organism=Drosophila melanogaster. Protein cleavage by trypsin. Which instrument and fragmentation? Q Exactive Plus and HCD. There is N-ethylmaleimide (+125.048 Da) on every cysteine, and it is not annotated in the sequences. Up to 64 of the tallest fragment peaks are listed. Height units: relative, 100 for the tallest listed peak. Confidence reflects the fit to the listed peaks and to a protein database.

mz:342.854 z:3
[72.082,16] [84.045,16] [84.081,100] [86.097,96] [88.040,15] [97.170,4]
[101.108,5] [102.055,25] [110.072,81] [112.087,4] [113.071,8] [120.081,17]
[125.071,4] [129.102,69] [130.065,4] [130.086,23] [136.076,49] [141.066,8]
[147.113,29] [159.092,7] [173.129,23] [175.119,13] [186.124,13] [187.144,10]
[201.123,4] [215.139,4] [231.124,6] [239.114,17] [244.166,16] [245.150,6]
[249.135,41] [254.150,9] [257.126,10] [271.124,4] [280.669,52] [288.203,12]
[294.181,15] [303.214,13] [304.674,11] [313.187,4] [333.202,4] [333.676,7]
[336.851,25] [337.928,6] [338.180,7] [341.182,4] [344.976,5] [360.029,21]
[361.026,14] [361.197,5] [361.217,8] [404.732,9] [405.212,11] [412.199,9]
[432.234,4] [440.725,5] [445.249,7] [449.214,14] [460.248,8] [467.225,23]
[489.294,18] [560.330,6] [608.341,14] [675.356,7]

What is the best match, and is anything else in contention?
- HTLDAWRK, probability 0.99

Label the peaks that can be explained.
y1 = 147.113, y2 = 303.214, y3 = 489.294, y3^2 = 245.150, y4 = 560.330, y4^2 = 280.669, y5 = 675.356, y5^2 = 338.180, y7^2 = 445.249, b2 = 239.114, b4 = 467.225, b7^2 = 440.725, y1-H2O = 129.102, y1-NH3 = 130.086, b4-H2O = 449.214, precursor-H2O^3 = 336.851, immonium K-NH3 = 84.081, immonium L/I = 86.097, immonium D = 88.040, immonium K = 101.108, immonium H = 110.072, immonium R-NH3 = 112.087, immonium W = 159.092

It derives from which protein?
Receptor mediated endocytosis 8, isoform A (Rme-8, A1Z7S0), residues 1282 to 1289; it is shared, with other genes numbering 1.

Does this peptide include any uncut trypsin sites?
Yes, 1: after R7.

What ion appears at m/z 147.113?
m/z 147.113 is assigned as y1, that is, the last residue (K), charge 1+.

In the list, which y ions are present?
y1, y2, y3, y4, y5 and y7.